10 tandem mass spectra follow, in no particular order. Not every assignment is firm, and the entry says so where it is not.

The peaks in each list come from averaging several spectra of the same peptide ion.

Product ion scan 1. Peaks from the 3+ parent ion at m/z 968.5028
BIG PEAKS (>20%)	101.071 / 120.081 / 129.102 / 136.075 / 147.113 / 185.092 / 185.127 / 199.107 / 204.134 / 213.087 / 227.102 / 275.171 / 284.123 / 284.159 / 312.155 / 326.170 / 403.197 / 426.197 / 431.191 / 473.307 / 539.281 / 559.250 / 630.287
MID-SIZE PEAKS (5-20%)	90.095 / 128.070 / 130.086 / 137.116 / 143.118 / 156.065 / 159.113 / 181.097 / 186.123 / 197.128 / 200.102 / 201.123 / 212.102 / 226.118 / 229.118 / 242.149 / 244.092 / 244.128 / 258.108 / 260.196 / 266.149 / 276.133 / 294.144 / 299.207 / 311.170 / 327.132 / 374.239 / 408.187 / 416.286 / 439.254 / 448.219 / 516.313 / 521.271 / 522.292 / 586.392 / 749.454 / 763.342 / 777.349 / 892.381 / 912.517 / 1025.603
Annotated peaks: 147.113 is y1, 260.196 is y2, 416.286 is y4, 473.307 is y5, 586.392 is y6, 749.454 is y7, 912.517 is y8, 1025.603 is y9, 129.102 is y1-18, 130.086 is y1-17, 101.071 is imm. Q, 120.081 is imm. F, 136.075 is imm. Y
Interpretation: NGVNLFAGDKY[+43.0058]AGLSEQALYYIGGVIK
Posterior probability: 90%
Molecular formula: C133H203N33O40
Monoisotopic mass: 2902.4865 Da
Intensity explained: 22%
Cleavages seen: 8 of 26
Stretches of unproven order: N1-A18, G24-V25

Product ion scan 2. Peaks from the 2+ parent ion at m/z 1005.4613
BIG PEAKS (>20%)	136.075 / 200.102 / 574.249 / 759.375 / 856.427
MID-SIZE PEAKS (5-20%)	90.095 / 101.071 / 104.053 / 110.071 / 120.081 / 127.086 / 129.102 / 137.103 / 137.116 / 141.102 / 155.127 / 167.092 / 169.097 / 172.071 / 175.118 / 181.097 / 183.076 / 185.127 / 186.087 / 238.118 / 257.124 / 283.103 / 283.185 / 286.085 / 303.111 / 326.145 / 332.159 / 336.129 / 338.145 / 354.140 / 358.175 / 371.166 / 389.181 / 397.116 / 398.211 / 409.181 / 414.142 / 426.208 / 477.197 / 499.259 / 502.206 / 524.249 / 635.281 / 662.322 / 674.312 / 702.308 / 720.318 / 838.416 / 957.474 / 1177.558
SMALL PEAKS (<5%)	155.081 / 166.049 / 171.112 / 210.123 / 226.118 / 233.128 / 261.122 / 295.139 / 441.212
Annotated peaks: 155.127 is y1, 283.185 is y3, 398.211 is y4, 499.259 is y5, 662.322 is y6, 759.375 is y7, 856.427 is y8, 957.474 is y9, 1177.558 is y11, 200.102 is b2, 257.124 is b3, 371.166 is b4, 502.206 is b5, 137.116 is y1-18, 838.416 is y8-18, 183.076 is b2-17, 354.140 is b4-17, 141.102 is PA-28 internal, 169.097 is PA internal, 172.071 is GN internal, 186.087 is QG internal, 233.128 is PY-28 internal, 261.122 is PY internal, 303.111 is GNM internal, 332.159 is PAY internal, 358.175 is PPY internal, 389.181 is PAYG internal, 477.197 is PYTD internal, 574.249 is PPYTD internal, 101.071 is imm. Q, 104.053 is imm. M, 136.075 is imm. Y
Interpretation: AQGNMPAYGYTPPYTDGAK[+8.0142]
Posterior probability: 99%
Molecular formula: C83[13C]6H128N20[15N]2O29S
Monoisotopic mass: 2008.9080 Da
Intensity explained: 64%
Cleavages seen: 13 of 18
Stretches of unproven order: A1-Q2, P6-Y8, G9-Y10, G17-A18

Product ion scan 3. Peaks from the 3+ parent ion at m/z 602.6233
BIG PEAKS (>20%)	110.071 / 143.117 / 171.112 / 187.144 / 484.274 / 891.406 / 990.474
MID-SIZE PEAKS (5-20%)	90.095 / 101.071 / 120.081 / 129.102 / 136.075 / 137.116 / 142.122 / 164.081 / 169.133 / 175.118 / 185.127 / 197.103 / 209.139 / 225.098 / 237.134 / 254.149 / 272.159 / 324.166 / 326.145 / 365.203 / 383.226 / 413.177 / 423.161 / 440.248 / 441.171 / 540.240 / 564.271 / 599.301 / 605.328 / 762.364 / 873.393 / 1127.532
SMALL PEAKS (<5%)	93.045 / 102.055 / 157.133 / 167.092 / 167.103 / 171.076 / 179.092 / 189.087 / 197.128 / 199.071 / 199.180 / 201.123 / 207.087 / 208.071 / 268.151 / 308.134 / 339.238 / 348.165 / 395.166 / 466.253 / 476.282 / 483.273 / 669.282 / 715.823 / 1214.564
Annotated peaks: 171.112 is b2, 272.159 is b3, 179.092 is y3-17(2+), 254.149 is b3-18, 143.117 is a2, 308.134 is TSH-18 internal, 324.166 is SHV internal, 326.145 is TSH internal, 441.171 is N[+0.9840]TSH internal, 102.055 is imm. E, 110.071 is imm. H, 136.075 is imm. Y
Interpretation: GITIN[+0.9840]TSHVEYDTPTR[+0.9840]
Posterior probability: 60%

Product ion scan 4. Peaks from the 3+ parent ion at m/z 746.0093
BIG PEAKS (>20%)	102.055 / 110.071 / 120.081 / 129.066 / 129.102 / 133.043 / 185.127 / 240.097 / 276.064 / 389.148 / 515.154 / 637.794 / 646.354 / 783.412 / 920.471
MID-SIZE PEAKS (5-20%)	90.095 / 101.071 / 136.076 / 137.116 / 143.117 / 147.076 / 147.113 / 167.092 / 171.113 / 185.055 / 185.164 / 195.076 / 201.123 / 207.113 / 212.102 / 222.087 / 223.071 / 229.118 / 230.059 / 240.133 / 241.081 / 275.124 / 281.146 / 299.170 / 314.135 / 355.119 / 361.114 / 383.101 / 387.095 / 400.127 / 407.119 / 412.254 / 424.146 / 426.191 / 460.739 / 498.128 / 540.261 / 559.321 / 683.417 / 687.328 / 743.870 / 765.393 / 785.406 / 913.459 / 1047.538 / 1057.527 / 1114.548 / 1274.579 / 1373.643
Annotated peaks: 240.097 is b2-18, 241.081 is b2-17, 400.127 is b3-18, 515.154 is b4-18, 102.055 is a1, 101.071 is imm. Q, 110.071 is imm. H, 120.081 is imm. F, 133.043 is imm. C(cam)
Interpretation: EQC[+57.0215]DLLVC[+57.0215]GH[+57.0215]HHSFINR[+57.0215]
Posterior probability: 20%
Alternatives: EQC[+57.0215]DLLVC[+57.0215]GHH[+57.0215]HSFINR[+57.0215] (prob. 20%); EQC[+57.0215]DLLVC[+57.0215]GHHH[+57.0215]SFINR[+57.0215] (prob. 20%)
The fragments leave the site open.

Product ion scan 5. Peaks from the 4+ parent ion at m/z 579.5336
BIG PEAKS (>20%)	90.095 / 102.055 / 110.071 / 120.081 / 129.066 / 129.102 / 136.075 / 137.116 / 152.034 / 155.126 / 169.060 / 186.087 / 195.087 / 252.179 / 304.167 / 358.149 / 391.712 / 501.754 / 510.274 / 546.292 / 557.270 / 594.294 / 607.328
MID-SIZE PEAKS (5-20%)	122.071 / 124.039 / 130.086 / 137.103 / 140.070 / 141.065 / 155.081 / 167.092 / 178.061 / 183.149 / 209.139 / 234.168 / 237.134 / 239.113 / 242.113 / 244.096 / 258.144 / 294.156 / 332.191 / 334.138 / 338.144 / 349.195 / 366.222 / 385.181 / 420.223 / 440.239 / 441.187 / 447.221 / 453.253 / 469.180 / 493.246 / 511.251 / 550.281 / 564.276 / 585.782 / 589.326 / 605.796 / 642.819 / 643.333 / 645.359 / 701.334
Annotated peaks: 186.087 is b2, 129.102 is y1-18, 130.086 is y1-17, 169.060 is b2-17, 447.221 is b8-18(2+), 102.055 is imm. E, 110.071 is imm. H, 136.075 is imm. Y
Interpretation: GQYGH[+57.0215]VVIDM[+57.0215]YPLEPGSNPK
Posterior probability: 35%
Alternatives: GQYGHVVIDM[+57.0215]YPLE[+57.0215]PGSNPK (prob. 5%); GQYGH[+57.0215]VVIDMYPLE[+57.0215]PGSNPK (prob. 5%)
The fragments leave the site open.

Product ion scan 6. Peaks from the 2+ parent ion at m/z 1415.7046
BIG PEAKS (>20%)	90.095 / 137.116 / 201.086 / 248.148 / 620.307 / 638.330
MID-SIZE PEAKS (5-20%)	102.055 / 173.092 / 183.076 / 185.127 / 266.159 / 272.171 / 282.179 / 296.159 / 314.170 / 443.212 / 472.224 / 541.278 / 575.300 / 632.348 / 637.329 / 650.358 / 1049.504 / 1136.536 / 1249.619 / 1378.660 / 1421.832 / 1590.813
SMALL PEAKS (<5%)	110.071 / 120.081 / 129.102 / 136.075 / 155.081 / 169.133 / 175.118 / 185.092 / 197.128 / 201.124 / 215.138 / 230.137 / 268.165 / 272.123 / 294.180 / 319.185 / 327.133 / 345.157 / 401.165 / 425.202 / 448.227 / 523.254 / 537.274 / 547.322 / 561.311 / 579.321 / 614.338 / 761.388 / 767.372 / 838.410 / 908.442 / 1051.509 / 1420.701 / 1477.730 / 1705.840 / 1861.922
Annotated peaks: 175.118 is y1, 201.086 is b2, 314.170 is b3, 443.212 is b4, 579.321 is b5, 650.358 is b6, 908.442 is b8, 183.076 is b2-18, 296.159 is b3-18, 425.202 is b4-18, 561.311 is b5-18, 632.348 is b6-18, 761.388 is b7-18, 102.055 is a1, 173.092 is a2, 272.123 is GVD internal, 294.180 is PPV internal, 401.165 is AEEA internal
Interpretation: EALEK[+8.0142]AEEAGVDLVEISPNAEPPVC[+57.0215]R
Posterior probability: 90%
Molecular formula: C114[13C]6H196N30[15N]2O44S
Monoisotopic mass: 2829.3946 Da
Intensity explained: 23%
Cleavages seen: 7 of 25
Stretches of unproven order: E1-A2, A9-C25

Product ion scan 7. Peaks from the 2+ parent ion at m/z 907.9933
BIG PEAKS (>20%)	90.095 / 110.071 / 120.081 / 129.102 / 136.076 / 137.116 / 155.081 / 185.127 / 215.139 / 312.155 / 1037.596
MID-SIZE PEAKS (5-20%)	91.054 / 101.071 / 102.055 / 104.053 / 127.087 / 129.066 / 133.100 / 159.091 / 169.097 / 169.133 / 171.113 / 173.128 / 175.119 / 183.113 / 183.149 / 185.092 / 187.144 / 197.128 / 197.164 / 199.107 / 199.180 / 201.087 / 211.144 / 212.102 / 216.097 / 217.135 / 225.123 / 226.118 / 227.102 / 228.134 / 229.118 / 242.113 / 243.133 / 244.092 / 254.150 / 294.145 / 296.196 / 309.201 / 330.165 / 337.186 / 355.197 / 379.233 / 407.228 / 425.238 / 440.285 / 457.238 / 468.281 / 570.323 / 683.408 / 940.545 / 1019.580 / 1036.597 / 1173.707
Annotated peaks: 243.133 is b2, 330.165 is b3, 225.123 is b2-18, 312.155 is b3-18, 425.238 is b4-18, 102.055 is a1, 215.139 is a2, 104.053 is imm. M
Interpretation: EISLMK[+43.0058]PGSLLINASR[+43.0058]
Posterior probability: 60%

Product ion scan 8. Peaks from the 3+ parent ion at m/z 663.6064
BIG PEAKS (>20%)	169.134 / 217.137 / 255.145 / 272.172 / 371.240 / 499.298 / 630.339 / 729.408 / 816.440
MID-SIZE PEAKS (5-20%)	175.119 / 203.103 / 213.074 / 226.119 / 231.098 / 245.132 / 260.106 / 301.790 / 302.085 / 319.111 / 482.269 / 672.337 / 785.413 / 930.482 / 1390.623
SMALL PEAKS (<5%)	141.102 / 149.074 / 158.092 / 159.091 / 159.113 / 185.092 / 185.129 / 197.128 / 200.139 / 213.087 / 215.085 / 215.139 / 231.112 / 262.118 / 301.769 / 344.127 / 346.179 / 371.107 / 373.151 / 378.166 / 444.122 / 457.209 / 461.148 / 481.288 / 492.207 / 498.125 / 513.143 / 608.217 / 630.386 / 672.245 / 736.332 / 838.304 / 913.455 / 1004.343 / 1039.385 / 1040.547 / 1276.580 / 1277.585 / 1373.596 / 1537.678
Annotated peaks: 175.119 is y1, 272.172 is y2, 371.240 is y3, 499.298 is y4, 630.339 is y5, 729.408 is y6, 816.440 is y7, 930.482 is y8, 245.132 is b2, 158.092 is y1-17, 255.145 is y2-17, 481.288 is y4-18, 482.269 is y4-17, 913.455 is y8-17, 457.209 is b4-98, 217.137 is a2, 169.134 is VP-28 internal, 197.128 is VP internal, 231.112 is VM internal, 260.106 is MQ internal, 262.118 is FN internal
Interpretation: LMT[+79.9663]EFNY[+79.9663]NSVMQVPR
Posterior probability: 95%
Molecular formula: C80H127N21O30P2S2
Monoisotopic mass: 1987.7974 Da
Intensity explained: 73%
Cleavages seen: 9 of 14
Stretches of unproven order: L1-M2, T3-Y7

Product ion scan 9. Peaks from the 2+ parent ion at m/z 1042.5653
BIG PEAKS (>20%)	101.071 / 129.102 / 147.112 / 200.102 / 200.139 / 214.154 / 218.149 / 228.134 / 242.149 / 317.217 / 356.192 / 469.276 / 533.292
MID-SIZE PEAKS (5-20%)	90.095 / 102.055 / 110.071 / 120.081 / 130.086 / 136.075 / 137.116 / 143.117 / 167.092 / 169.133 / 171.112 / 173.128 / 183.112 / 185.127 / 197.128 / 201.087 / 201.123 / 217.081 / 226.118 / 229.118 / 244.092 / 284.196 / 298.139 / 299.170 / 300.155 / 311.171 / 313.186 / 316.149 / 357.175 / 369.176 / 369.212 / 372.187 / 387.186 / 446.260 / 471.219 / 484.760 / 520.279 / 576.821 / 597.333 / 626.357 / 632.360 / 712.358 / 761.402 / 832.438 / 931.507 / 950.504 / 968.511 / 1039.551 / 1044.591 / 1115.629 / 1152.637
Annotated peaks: 147.112 is y1, 218.149 is y2, 317.217 is y3, 446.260 is y4, 533.292 is y5, 632.360 is y6, 761.402 is y7, 832.438 is y8, 931.507 is y9, 1044.591 is y10, 1115.629 is y11, 357.175 is b3, 129.102 is y1-18, 130.086 is y1-17, 200.139 is y2-18, 201.123 is y2-17, 102.055 is a1, 284.196 is AIV internal, 298.139 is EVS-18 internal, 300.155 is VAE internal, 313.186 is QAI internal, 316.149 is EVS internal, 356.192 is NLQ internal, 372.187 is QDK internal, 387.186 is AEVS internal, 469.276 is LNLQ internal, 471.219 is NLQD internal, 101.071 is imm. Q
Interpretation: [+58.0055]-ALNLQDKQAIVAEVSEVAK
Posterior probability: 99%
Molecular formula: C90H154N24O32
Monoisotopic mass: 2083.1161 Da
Intensity explained: 51%
Cleavages seen: 12 of 18
Stretches of unproven order: A1-N3, L4-Q8

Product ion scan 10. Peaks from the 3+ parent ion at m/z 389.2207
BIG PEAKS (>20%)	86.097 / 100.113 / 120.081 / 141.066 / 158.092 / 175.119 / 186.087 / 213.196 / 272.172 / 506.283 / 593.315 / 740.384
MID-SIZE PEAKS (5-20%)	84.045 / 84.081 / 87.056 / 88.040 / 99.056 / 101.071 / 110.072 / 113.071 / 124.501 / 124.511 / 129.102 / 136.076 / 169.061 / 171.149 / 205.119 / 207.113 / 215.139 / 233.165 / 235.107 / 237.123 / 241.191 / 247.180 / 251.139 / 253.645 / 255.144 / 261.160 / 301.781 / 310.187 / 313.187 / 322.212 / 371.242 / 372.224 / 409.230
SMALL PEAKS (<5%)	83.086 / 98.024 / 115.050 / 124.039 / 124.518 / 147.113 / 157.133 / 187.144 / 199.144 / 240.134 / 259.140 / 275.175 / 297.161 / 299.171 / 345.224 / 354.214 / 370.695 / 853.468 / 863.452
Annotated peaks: 175.119 is y1, 272.172 is y2, 409.230 is y3, 205.119 is y3(2+), 506.283 is y4, 253.645 is y4(2+), 593.315 is y5, 297.161 is y5(2+), 740.384 is y6, 370.695 is y6(2+), 853.468 is y7, 186.087 is b2, 313.187 is b3, 255.144 is y2-17, 169.061 is b2-17, 87.056 is a1, 158.092 is a2, 171.149 is AI[+14.0157]-28 internal, 199.144 is AI[+14.0157] internal, 207.113 is FS-28 internal, 213.196 is I[+14.0157]I-28 internal, 233.165 is IF-28 internal, 235.107 is FS internal, 241.191 is I[+14.0157]I internal, 261.160 is IF internal, 86.097 is imm. L/I, 110.072 is imm. H, 120.081 is imm. F
Interpretation: NAI[+14.0157]IFSPHPR
Posterior probability: 99%
Molecular formula: C54H84N16O13
Monoisotopic mass: 1164.6404 Da
Intensity explained: 64%
Cleavages seen: 8 of 9
Stretches of unproven order: N1-A2

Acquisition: The sample originates from Escherichia coli. For these spectra the fragmentation method was HCD.